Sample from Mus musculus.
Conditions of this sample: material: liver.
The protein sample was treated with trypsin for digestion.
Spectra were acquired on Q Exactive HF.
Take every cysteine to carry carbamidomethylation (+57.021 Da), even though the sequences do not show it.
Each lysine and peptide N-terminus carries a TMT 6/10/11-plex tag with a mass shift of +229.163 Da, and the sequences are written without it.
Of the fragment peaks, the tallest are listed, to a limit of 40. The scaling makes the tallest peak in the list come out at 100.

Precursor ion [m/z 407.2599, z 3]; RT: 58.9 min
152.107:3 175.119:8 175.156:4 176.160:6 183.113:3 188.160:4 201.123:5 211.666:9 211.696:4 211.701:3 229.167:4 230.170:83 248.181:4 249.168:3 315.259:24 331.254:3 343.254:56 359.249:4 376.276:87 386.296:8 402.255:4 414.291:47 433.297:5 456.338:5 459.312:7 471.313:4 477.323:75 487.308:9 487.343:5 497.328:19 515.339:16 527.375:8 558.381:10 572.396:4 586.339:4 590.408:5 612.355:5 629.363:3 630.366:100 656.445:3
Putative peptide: LATDLTK (almost certain, 99%)
Precursor error: -0.9 ppm | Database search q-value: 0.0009 | Protein's organism: Mus musculus | Observed mass: 1218.758 Da | Residues the ladder does not order: none
Peak assignments: 376.28 = y1, 477.32 = y2, 590.41 = y3, 343.25 = b1, 414.29 = b2, 515.34 = b3, 630.37 = b4, 359.25 = y1-NH3, 459.31 = y2-H2O, 572.40 = y3-H2O, 497.33 = b3-H2O, 612.36 = b4-H2O, 315.26 = a1, 386.30 = a2, 487.34 = a3, 230.17 = tag ion